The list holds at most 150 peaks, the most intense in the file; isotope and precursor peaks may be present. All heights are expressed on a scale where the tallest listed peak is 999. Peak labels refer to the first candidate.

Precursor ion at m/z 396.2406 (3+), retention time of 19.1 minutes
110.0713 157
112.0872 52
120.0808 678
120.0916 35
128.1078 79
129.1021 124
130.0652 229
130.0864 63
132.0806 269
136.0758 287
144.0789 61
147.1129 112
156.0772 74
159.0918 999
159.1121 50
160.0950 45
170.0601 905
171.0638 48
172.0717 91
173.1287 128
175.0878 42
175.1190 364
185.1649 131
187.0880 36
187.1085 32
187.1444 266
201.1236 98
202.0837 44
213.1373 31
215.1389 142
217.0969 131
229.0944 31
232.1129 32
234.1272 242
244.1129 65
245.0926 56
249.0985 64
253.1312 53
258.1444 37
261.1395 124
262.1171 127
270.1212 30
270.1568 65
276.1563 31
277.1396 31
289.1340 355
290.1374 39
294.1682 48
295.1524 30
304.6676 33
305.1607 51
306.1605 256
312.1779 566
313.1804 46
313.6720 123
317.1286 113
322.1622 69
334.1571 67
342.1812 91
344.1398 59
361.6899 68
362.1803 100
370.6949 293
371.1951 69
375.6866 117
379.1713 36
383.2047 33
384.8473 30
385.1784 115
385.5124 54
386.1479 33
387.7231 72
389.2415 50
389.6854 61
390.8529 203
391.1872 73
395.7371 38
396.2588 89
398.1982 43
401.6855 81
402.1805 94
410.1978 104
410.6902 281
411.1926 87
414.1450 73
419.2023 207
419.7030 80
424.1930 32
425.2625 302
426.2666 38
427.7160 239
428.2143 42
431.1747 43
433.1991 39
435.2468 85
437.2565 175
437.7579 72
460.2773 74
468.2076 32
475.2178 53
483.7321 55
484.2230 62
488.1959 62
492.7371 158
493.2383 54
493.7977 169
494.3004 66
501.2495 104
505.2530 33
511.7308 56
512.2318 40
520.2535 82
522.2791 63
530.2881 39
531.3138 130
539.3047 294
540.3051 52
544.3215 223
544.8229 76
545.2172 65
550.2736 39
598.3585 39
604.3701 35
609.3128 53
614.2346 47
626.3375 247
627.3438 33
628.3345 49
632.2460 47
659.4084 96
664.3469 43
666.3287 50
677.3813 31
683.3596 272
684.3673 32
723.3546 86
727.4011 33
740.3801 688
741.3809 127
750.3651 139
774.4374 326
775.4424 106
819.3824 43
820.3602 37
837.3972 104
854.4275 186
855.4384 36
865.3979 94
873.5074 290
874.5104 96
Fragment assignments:
- y1, 147.1129
- y2, 276.1563
- y3, 389.2415
- y4, 460.2773
- y5, 531.3138
- y6, 659.4084
- y7, 774.4374
- y7^2, 387.7231
- y8, 873.5074
- y8^2, 437.2565
- y9^2, 493.7977
- y10^2, 544.3215
- b2, 201.1236
- y1-H2O, 129.1021
- y1-NH3, 130.0864
- y2-H2O, 258.1444
- a2, 173.1287
- y8^2 iso1, 437.7579
- y9^2 iso1, 494.3004
- y10^2 iso1, 544.8229
- y7 iso1, 775.4424
- y8 iso1, 874.5104
Best hit: VTLVDKAALEK (90%)
Modified residues: none
Elemental formula: C53H95N13O17
Intensity explained: 15%
Bonds covered: 10 of 10
Measured neutral mass: 1185.700 Da
Probable co-eluting peptide: WFNGGSNLHR [z=3] - y1 175.1190, y2 312.1779, b2 334.1571, y3 425.2625, y4 539.3047, y5 626.3375, y6 683.3596, y7 740.3801, y8 854.4275

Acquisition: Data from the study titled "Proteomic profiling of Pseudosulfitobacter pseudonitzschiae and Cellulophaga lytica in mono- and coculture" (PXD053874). Species listed for the study: Cellulophaga lytica and Pseudosulfitobacter pseudonitzschiae. Sample details: material: cells from agar colonies; medium: RMAR agar (1.2% agar). Proteolytic enzyme: trypsin. Instrument and fragmentation method: Orbitrap Exploris 480, HCD.